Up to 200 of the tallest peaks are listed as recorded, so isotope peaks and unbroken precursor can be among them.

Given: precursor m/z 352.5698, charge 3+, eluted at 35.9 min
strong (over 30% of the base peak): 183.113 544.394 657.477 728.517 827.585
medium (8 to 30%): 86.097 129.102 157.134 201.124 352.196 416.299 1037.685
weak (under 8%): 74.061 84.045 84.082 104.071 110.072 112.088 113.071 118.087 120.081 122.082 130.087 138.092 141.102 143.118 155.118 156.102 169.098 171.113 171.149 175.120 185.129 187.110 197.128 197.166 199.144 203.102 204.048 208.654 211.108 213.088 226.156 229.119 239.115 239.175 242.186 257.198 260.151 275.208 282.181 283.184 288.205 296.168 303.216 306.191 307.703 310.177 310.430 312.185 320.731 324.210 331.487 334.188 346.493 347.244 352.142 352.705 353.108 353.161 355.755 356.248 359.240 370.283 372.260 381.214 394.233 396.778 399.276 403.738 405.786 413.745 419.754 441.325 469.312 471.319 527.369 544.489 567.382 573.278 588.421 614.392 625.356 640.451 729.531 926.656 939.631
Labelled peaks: 175.120 is y1 +R | 288.205 is y2 +I | 416.299 is y3 +K | 208.654 is y3++ | 544.394 is y4 +K | 657.477 is y5 +L | 728.517 is y6 +A | 827.585 is y7 +V | 926.656 is y8 +V | 229.119 is b2 +EV | 399.276 is y3-NH3 | 527.369 is y4-NH3 | 640.451 is y5-NH3 | 320.731 is y5-NH3++ | 356.248 is y6-NH3++ | 405.786 is y7-NH3++ | 211.108 is b2-H2O | 310.177 is b3-H2O | 381.214 is b4-H2O | 201.124 is a2 | 143.118 is internal VA-CO | 157.134 is internal AL-CO | 171.113 is internal VA | 171.149 is internal VV-CO | 185.129 is internal AL | 199.144 is internal VV | 242.186 is internal LK | 257.198 is internal KK | 370.283 is internal LKK | 84.045 is imm(E-H2O) | 84.082 is imm(K-NH3) | 86.097 is imm(L/I) | 112.088 is imm(R-NH3)
Proposed sequence: EVVALKKIR
Reliability: very high
Formula: C48H90N14O12
Calculated monoisotopic mass: 1054.6863 Da
Error: +1.2 ppm
Measured neutral mass: 1054.688 Da

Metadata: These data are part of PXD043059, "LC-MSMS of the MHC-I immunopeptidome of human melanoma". Sample source (organism): Homo sapiens. Conditions of this sample: extract: MHC class I immunoprecipitated peptides. Peptides analyzed as is, no protease digest. Acquired on orbitrap.